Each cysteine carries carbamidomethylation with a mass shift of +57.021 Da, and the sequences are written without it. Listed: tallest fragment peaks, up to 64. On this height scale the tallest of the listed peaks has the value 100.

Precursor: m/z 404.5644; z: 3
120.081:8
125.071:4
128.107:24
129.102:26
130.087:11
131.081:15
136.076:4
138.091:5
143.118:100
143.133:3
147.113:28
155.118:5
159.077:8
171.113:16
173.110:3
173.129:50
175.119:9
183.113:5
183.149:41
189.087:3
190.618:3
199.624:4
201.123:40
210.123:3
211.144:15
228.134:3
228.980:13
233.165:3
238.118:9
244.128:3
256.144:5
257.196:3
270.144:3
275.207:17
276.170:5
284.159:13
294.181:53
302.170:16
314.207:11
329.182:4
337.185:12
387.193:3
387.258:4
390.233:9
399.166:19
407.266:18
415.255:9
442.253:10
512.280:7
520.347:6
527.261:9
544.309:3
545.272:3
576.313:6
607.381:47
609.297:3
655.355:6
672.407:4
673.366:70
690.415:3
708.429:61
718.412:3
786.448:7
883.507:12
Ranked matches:
1. GLGTPLPWDKK (99%)
Calculated mass: 1210.6710 Da
Precursor mass error: +0.3 ppm
Bonds covered: 9 of 10
Residues the ladder does not order: G1-L2
Fragment matches:
120.081:8 unassigned
125.071:4 unassigned
128.107:24 unassigned
129.102:26 y1-H2O
130.087:11 y1-NH3
131.081:15 unassigned
136.076:4 unassigned
138.091:5 unassigned
143.118:100 a2
143.133:3 unassigned
147.113:28 y1
155.118:5 unassigned
159.077:8 unassigned
171.113:16 b2
173.110:3 unassigned
173.129:50 unassigned
175.119:9 unassigned
183.113:5 unassigned
183.149:41 unassigned
189.087:3 unassigned
190.618:3 unassigned
199.624:4 unassigned
201.123:40 unassigned
210.123:3 b3-H2O
211.144:15 unassigned
228.134:3 b3
228.980:13 unassigned
233.165:3 unassigned
238.118:9 unassigned
244.128:3 unassigned
256.144:5 unassigned
257.196:3 y2-H2O
270.144:3 unassigned
275.207:17 y2
276.170:5 unassigned
284.159:13 unassigned
294.181:53 unassigned
302.170:16 unassigned
314.207:11 unassigned
329.182:4 b4
337.185:12 y5++
387.193:3 unassigned
387.258:4 unassigned
390.233:9 y3
399.166:19 PWD internal
407.266:18 unassigned
415.255:9 unassigned
442.253:10 y7++
512.280:7 y9-H2O++
520.347:6 unassigned
527.261:9 PWDK internal
544.309:3 unassigned
545.272:3 unassigned
576.313:6 y4
607.381:47 unassigned
609.297:3 unassigned
655.355:6 y5-H2O
672.407:4 unassigned
673.366:70 y5
690.415:3 unassigned
708.429:61 unassigned
718.412:3 unassigned
786.448:7 y6
883.507:12 y7

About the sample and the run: The sample: organism: Metallosphaera javensis; material: whole cells; treatment: none (host monoculture). The protein sample was treated with trypsin for digestion. The peptide ions were fragmented by HCD; the mass spectrometer was Orbitrap Exploris 480.